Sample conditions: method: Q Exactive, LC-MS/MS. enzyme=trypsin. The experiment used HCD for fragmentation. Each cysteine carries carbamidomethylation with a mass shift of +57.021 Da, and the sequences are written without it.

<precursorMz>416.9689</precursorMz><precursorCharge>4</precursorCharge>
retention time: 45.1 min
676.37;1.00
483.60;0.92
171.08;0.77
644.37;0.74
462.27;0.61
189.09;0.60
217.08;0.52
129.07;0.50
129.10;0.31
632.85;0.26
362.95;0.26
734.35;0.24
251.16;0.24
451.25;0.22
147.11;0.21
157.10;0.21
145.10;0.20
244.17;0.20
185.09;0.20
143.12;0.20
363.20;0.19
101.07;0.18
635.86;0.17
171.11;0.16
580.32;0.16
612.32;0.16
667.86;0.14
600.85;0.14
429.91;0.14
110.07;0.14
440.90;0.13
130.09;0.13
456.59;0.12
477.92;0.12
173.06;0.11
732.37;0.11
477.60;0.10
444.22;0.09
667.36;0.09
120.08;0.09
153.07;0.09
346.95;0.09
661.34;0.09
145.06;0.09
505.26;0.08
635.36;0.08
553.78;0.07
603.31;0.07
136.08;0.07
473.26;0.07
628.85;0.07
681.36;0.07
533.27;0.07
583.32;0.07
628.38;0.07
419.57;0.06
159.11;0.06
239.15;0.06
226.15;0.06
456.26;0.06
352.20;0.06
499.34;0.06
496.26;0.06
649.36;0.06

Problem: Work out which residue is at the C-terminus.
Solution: The residue is lysine (K).

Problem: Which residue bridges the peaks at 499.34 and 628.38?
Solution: Gap 129.04: glutamate (E), residue mass 129.04.

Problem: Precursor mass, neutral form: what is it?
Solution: The neutral mass is 1663.846 Da, from (m/z − 1.00728) × 4.

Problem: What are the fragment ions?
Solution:
| m/z | ion |
|---|---|
| 147.11 | y1 +K |
| 244.17 | y2 +P |
| 499.34 | y4 +RV |
| 628.38 | y5 +E |
| 583.32 | y9^2 |
| 632.85 | y10^2 +V |
| 676.37 | y11^2 +S |
| 451.25 | y11^3 |
| 483.60 | y12^3 +P |
| 362.95 | y12^4 |
| 217.08 | b2 +TD |
| 129.10 | y1-H2O |
| 130.09 | y1-NH3 |
| 226.15 | y2-H2O |
| 496.26 | y8-H2O^2 |
| 600.85 | y10-CH4SO^2 |
| 644.37 | y11-CH4SO^2 |
| 667.36 | y11-H2O^2 |
| 667.86 | y11-NH3^2 |
| 189.09 | a2 |
| 110.07 | H immonium |
| 363.20 | y12^4 iso1 |

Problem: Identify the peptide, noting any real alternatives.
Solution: TDPSVRPM[Oxidation]HERVPK [0.99]